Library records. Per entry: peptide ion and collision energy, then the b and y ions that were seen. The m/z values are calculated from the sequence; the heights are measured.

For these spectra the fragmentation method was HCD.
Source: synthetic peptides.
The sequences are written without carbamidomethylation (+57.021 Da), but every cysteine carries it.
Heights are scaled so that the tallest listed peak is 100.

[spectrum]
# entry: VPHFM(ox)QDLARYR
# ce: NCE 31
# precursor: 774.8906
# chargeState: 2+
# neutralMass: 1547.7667
678.405, 100 y5
676.830, 79 y10++
725.356, 65 y11++
175.119, 54 y1
334.187, 48 b3
871.377, 27 b7
338.182, 21 y2
197.128, 15 b2
481.256, 15 b4
756.350, 15 b6
921.490, 12 y7
793.432, 10 y6
1215.594, 10 y9
1352.653, 8 y10
1374.662, 8 b11
1068.526, 6 y8
494.283, 4 y3
984.461, 4 b8

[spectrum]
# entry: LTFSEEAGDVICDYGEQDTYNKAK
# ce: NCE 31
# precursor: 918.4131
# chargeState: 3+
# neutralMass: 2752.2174
215.139, 100 b2
1153.548, 97 y10
1591.669, 71 y13
724.399, 66 y6
1316.612, 64 y11
460.288, 54 y4
1431.639, 48 y12
988.439, 47 y17++
839.426, 43 y7
796.338, 41 y13++
218.150, 38 y2
1023.957, 38 y18++
852.880, 35 y14++
623.351, 33 y5
1196.516, 33 y21++
346.245, 32 y3
902.415, 31 y15++
147.113, 29 y1
967.484, 28 y8
1088.479, 28 y19++
1704.753, 28 y14
1096.527, 23 y9
577.278, 17 y10++
1270.050, 17 y22++
658.810, 16 y11++
578.282, 15 b5
449.239, 14 b4
716.323, 13 y12++
959.928, 11 y16++
778.362, 7 b7

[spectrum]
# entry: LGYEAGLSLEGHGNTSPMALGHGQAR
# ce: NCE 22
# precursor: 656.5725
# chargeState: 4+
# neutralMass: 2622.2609
697.345, 100 y21+++
721.024, 92 y22+++
614.304, 56 b12++
764.038, 52 y23+++
640.643, 40 y19+++
837.400, 36 y25+++
818.392, 24 y24+++
334.176, 16 b3
463.219, 16 b4
534.256, 16 b5
678.338, 16 y20+++
171.113, 12 b2
611.632, 8 y18+++
519.269, 4 y10++
530.923, 4 y16+++
573.938, 4 y17+++
591.277, 4 b6
625.316, 4 y6
704.361, 4 b7

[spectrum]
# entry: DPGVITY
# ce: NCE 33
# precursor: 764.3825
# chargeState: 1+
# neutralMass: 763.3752
270.108, 100 b3
369.177, 78 b4
213.087, 30 b2
482.261, 28 b5
283.129, 12 y2
583.309, 8 b6
182.081, 4 y1

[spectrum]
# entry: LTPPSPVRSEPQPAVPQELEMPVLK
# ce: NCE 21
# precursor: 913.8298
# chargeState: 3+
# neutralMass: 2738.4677
1183.639, 100 y10
592.323, 88 y10++
778.925, 75 b15++
725.902, 38 y13++
1263.175, 38 y23++
729.391, 25 b14++
1214.649, 25 y22++
1556.843, 25 b15
215.139, 12 b2
593.329, 12 b6

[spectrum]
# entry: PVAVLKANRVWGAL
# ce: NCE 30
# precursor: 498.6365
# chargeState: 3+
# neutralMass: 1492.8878
649.391, 100 y12++
132.102, 52 y1
698.925, 42 y13++
197.128, 40 b2
886.489, 38 y8
268.166, 32 b3
564.338, 26 y10++
681.904, 25 b13++
367.234, 24 b4
646.385, 20 b12++
507.796, 18 y9++
1014.584, 16 y9
815.452, 15 y7
203.139, 13 y2
613.872, 11 y11++
475.301, 9 b9++
480.318, 9 b5
1127.668, 7 y10
617.875, 6 b11++
524.835, 5 b10++
701.409, 3 y6
260.160, 2 y3
340.229, 2 b7++

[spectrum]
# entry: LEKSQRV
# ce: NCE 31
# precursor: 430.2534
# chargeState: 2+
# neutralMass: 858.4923
617.373, 100 y5
489.278, 92 y4
746.416, 46 y6
309.190, 31 y5++
243.134, 15 b2
373.711, 11 y6++
402.246, 11 y3
274.187, 4 y2
371.714, 3 b6++
458.261, 2 b4

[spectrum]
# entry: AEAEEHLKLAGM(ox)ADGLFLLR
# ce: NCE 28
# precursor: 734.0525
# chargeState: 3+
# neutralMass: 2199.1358
201.087, 100 b2
718.461, 95 y6
904.525, 91 y8
833.488, 89 y7
548.355, 57 y4
1000.535, 51 y18++
835.974, 49 y15++
741.848, 43 b14++
900.495, 41 y16++
1108.582, 37 y10
710.903, 36 y13++
780.352, 35 b7
272.124, 33 b3
767.445, 32 y14++
175.119, 27 y1
546.788, 26 b10++
1179.619, 22 y11
648.816, 19 b12++
965.017, 19 y17++
1092.568, 17 b10
401.167, 16 b4
667.268, 16 b6
684.335, 16 b13++
511.269, 15 b9++
1051.560, 15 y9
401.287, 14 y3
288.203, 13 y2
526.284, 13 y9++
590.313, 13 y11++
908.447, 13 b8
646.855, 12 y12++
661.440, 11 y5
1021.531, 11 b9
1292.703, 10 y12
1149.590, 8 b11
530.209, 6 b5
554.795, 6 y10++
826.901, 5 b16++
575.299, 4 b11++

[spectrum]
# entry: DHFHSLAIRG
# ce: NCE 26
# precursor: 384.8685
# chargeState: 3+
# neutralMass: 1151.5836
416.262, 100 y4
529.346, 32 y5
616.378, 30 y6
253.093, 28 b2
269.114, 24 b4++
312.630, 23 b5++
345.224, 20 y3
400.162, 16 b3
537.220, 15 b4
450.756, 14 y8++
624.253, 8 b5
377.222, 7 y7++
232.140, 4 y2
265.176, 3 y5++
369.172, 3 b6++
404.690, 2 b7++
519.286, 2 y9++
308.692, 1 y6++
753.437, 1 y7